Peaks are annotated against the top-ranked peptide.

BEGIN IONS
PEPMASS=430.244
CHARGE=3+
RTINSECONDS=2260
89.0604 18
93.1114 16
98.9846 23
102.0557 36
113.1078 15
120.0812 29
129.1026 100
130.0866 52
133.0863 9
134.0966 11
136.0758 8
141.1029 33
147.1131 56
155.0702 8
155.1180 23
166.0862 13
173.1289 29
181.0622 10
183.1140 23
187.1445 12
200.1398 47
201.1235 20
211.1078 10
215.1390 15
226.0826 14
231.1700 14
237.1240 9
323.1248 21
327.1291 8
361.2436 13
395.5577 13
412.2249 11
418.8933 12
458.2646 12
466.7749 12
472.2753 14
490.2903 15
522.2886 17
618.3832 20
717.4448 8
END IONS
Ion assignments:
147.1131: y1 +K
361.2436: y3 +TI
490.2903: y4 +E
618.3832: y5 +K
717.4448: y6 +V
466.7749: y8²⁺ +NT
129.1026: y1-H2O
130.0866: y1-NH3
472.2753: y4-H2O
458.2646: y8-NH3²⁺
522.2886: y9-H2O²⁺
211.1078: b2-NH3
200.1398: a2
102.0557: imm. E
Rank 1: NLENTVKETIK 99%
Elemental formula: C55H97N15O20 | Share of listed intensity explained: 50% | Backbone bonds with an ion: 6 of 10 | From protein: Glycosylation-dependent cell adhesion molecule 1 (GLYCAM1, P80195) | Location: 128-138 | Precursor neutral mass: 1287.710 Da

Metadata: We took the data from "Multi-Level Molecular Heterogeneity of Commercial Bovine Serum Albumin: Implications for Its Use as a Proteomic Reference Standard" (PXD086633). In terms of species, the sample is from Bos taurus. Sample details: material: commercial serum albumin preparation; commercial source: Amersham/GE Healthcare; extract: reduced, carbamidomethylated, trypsin digest. Protease for the digest: trypsin. Mass spectrometer Q Exactive, fragmentation HCD.